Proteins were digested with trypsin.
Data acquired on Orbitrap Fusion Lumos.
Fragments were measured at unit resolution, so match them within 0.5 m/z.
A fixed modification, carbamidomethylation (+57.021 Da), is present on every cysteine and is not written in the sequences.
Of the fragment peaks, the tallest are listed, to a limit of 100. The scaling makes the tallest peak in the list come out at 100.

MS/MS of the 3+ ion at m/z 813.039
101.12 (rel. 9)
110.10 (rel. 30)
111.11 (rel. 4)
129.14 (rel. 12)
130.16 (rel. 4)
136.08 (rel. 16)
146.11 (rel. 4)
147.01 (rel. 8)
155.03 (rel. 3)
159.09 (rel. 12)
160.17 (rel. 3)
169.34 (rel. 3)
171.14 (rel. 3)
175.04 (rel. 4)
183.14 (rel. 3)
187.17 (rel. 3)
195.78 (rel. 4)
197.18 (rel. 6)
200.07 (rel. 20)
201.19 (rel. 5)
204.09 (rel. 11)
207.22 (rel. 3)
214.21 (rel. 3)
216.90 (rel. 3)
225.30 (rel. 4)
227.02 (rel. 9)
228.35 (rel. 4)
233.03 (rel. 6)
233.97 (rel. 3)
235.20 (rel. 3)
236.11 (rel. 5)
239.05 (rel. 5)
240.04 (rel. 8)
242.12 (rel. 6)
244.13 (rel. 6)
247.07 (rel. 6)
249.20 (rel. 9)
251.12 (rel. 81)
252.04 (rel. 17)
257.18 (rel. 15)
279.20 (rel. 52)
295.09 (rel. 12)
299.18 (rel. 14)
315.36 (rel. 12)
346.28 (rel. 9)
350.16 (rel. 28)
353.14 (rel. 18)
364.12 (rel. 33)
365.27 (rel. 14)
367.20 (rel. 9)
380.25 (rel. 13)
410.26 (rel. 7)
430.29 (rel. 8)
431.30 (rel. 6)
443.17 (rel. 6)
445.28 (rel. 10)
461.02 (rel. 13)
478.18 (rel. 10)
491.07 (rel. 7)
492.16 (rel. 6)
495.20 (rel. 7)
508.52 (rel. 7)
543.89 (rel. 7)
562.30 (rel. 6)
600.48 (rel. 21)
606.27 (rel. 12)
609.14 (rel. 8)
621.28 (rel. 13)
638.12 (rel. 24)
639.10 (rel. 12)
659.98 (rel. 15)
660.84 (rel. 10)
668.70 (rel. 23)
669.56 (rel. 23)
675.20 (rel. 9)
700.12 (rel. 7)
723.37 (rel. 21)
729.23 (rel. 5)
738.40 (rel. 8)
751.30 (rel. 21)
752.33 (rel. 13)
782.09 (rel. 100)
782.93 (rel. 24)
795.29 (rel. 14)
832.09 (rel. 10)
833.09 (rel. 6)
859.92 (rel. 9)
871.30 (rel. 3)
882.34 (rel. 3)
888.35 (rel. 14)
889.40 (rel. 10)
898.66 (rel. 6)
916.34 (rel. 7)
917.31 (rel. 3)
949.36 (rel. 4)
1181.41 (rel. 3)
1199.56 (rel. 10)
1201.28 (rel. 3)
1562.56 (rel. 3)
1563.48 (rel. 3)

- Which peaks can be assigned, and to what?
  147.01 y1 +K
204.09 y2 +G
364.12 y3 +C
638.12 y5 +CN
751.30 y6 +L
888.35 y7 +H
1199.56 y10 +PDV
600.48 y10²⁺
1562.56 y13 +PEH
782.09 y13²⁺
859.92 y15²⁺ +GV
916.34 y16²⁺ +I
279.20 b2 +DY
350.16 b3 +A
606.27 b5 +QQ
129.14 y1-H2O
187.17 y2-NH3
621.28 y5-NH3
871.30 y7-NH3
251.12 a2
478.18 y4 or b4
668.70 y11²⁺ or b12²⁺
110.10 imm(H)
136.08 imm(Y)
639.10 y5+i
752.33 y6+i
1563.48 y13+i

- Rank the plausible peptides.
  DYAQQIGVPEHPDVHLCNCGK
Conf.: secure, 99%

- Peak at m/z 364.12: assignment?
  m/z 364.12, ion y3, the last 3 residues (CGK), charge 1+.

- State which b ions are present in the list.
  b2, b3 and b5.